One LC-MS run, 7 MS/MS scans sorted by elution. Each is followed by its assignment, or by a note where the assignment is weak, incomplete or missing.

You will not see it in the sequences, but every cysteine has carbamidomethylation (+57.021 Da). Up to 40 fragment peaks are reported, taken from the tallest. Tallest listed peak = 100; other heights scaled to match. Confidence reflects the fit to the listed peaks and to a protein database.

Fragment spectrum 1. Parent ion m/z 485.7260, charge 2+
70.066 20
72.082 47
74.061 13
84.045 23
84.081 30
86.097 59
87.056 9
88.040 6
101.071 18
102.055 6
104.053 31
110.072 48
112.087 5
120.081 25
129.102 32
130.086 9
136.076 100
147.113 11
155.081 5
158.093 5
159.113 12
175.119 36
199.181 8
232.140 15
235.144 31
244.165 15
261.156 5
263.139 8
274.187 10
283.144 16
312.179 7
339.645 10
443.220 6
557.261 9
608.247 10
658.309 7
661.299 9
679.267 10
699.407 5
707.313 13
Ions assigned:
mz,ion
136.08,imm Y
72.08,imm V
175.12,y1
235.14,a2
232.14,y2
707.31,y6
74.06,imm T
608.25,y5
263.14,b2
88.04,imm D
158.09,y1-NH3
112.09,imm R-NH3
Putative IDs: {"YVVCTDGR picked at isotope +1": "uncertain"}

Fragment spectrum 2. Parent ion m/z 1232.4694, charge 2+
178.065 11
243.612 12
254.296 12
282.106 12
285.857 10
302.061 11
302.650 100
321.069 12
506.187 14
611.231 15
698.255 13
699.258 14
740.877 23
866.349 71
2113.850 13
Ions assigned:
mz,ion
866.35,y8
611.23,y5
699.26,y6 iso1
698.26,y6
321.07,b2
Putative IDs: {"CCGGVGPEDWNNSYPASCCGSK picked at isotope +2": "uncertain"}

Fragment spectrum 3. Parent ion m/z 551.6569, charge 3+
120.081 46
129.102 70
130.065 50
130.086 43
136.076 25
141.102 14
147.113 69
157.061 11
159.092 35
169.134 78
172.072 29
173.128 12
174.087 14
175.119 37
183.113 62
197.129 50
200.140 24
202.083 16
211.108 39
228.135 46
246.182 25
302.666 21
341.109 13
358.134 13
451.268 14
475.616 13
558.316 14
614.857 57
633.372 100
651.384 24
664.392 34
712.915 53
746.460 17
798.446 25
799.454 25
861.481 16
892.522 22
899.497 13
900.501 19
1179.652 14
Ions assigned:
mz,ion
129.10,y1-H2O
147.11,y1
614.86,y10²⁺
712.92,y12²⁺
228.14,b2
130.09,y1-NH3
211.11,b2-NH3
159.09,imm W
664.39,y11²⁺
246.18,y2
200.14,a2
558.32,y9²⁺
475.62,y12³⁺
Putative IDs: {"LNPVITRPVEWTVK picked at isotope +1": "probable"}
Modifications: none
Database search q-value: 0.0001
Order not shown by the fragments: L1-N2, T6-T12

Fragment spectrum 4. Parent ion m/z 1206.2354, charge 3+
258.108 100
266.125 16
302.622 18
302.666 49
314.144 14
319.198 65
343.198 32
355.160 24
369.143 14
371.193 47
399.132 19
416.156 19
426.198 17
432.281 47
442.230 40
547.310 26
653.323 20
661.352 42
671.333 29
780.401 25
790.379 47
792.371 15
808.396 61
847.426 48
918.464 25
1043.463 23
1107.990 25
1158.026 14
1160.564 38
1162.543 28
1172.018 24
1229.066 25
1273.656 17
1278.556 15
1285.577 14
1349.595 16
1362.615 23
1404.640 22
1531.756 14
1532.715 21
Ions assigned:
mz,ion
258.11,b3
319.20,y3
808.40,b8
847.43,y7
790.38,b8-H2O
371.19,b4
432.28,y4
661.35,y6
442.23,b5
1160.56,y10
343.20,a4
671.33,b7
1162.54,b11
547.31,y5
1107.99,b20²⁺
918.46,y8
780.40,a8
355.16,internal PQE
1172.02,b21²⁺
1362.62,b13
1043.46,b19²⁺
1404.64,y24²⁺
1532.72,b15
653.32,b7-H2O
416.16,internal WND
1273.66,y11
426.20,internal PQEA
266.13,internal QH
1349.60,b24²⁺
314.14,internal NQA
1285.58,b23²⁺
Putative IDs: {"AADLAQTHPQEAEGICQHQEQINQAWNDLTAK picked at isotope +1": "secure"}
Modifications: only the fixed ones
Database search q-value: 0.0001
Order not shown by the fragments: A1-D3, Q6-T7, P9-E11, A12-E13, G14-I15, C16-Q19, T30-K32

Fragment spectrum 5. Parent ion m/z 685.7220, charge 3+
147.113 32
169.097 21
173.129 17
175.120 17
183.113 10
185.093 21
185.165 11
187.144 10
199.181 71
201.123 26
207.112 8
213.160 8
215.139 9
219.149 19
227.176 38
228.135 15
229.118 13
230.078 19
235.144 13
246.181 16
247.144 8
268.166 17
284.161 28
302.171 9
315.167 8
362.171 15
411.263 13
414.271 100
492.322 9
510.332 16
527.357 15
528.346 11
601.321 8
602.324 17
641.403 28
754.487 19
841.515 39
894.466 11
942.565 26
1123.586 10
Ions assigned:
mz,ion
414.27,y4
199.18,a2
841.52,y8
227.18,b2
147.11,y1
641.40,y6
284.16,internal TTV-H2O
201.12,internal TV
942.57,y9
169.10,internal PA
230.08,internal ND
754.49,y7
173.13,internal TV-CO
268.17,internal PAV
510.33,b5-H2O
246.18,y2
527.36,y5
228.14,internal IN
411.26,b4-H2O
185.17,internal VI-CO
187.14,internal LT-CO
183.11,internal TV-H2O
215.14,internal LT
302.17,internal TTV
315.17,internal SLN
213.16,internal VI
Putative IDs: {"LLTTVINDNQTSLNLPAVK picked at isotope +1": "secure"}
Modifications: none
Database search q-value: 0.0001
Order not shown by the fragments: T3-Q10, P16-A17

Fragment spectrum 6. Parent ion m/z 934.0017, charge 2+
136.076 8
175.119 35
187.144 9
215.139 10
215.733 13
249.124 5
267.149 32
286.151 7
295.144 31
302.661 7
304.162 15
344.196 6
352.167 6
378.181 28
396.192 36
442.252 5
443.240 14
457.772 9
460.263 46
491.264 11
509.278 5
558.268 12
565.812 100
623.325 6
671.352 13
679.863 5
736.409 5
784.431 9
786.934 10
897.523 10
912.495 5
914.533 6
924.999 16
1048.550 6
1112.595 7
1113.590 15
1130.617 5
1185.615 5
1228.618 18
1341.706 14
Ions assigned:
mz,ion
565.81,y9²⁺
460.26,y3
396.19,b3
175.12,y1
267.15,a2
295.14,b2
378.18,b3-H2O
1228.62,y10-NH3
925.00,prec-H2O²⁺
304.16,y2
1113.59,y9-NH3
443.24,y3-NH3
1341.71,y11-NH3
671.35,y5-NH3
558.27,y4-NH3
491.26,b4-H2O
215.14,internal TL
897.52,y7-NH3
786.93,y13²⁺
784.43,y6-NH3
187.14,internal TL-CO
457.77,y7²⁺
286.15,y2-H2O
914.53,y7
623.33,y10²⁺
442.25,y3-H2O
1130.62,y9
736.41,y12²⁺
679.86,y11²⁺
249.12,internal FT
509.28,b4
Putative IDs: {"FFTLLDSELLLDRER": "secure"}
Modifications: none
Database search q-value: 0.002
Peptide ends: one end was not made by the enzyme
Order not shown by the fragments: S7-E8, L9-D12

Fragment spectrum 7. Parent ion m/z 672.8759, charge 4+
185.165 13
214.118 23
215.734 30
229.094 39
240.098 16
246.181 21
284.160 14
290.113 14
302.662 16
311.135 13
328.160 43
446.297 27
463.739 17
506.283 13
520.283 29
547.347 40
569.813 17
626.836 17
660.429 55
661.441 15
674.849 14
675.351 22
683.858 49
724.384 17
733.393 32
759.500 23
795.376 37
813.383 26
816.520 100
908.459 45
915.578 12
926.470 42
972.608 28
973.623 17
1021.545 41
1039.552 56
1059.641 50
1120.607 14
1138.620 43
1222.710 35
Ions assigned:
mz,ion
816.52,y8
1039.55,b9
660.43,y6
1059.64,y11
683.86,b12²⁺
908.46,b8-H2O
1138.62,b10
328.16,internal VNN
926.47,b8
1021.55,b9-H2O
547.35,y5
229.09,internal NN
795.38,b7-H2O
1222.71,y12
733.39,b13²⁺
520.28,b9²⁺
972.61,y10
446.30,y4
813.38,b7
214.12,internal VN
759.50,y7
675.35,b12-NH3²⁺
246.18,y2
463.74,b8²⁺
569.81,b10²⁺
626.84,b11²⁺
724.38,b13-H2O²⁺
240.10,b2-H2O
1120.61,b10-H2O
674.85,b12-H2O²⁺
Putative IDs: {"EQNGRLDILVNNVYSGVGVLTSIVK picked at isotope +1": "secure"}
Modifications: none
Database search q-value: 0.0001
Order not shown by the fragments: E1-D7, G16-V17, S22-I23, V24-K25

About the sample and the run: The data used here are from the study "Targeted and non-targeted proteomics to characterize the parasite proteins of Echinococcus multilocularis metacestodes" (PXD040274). The sample was sourced from Echinococcus multilocularis. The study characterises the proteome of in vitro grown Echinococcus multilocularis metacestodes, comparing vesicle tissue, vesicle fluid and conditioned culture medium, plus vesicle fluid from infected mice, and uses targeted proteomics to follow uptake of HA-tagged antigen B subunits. Sample details: material: metacestode vesicle tissue; method: nanoLC C18, Q Exactive, data-dependent label-free. The peptides result from digestion with trypsin. Tandem mass spectra were obtained by HCD.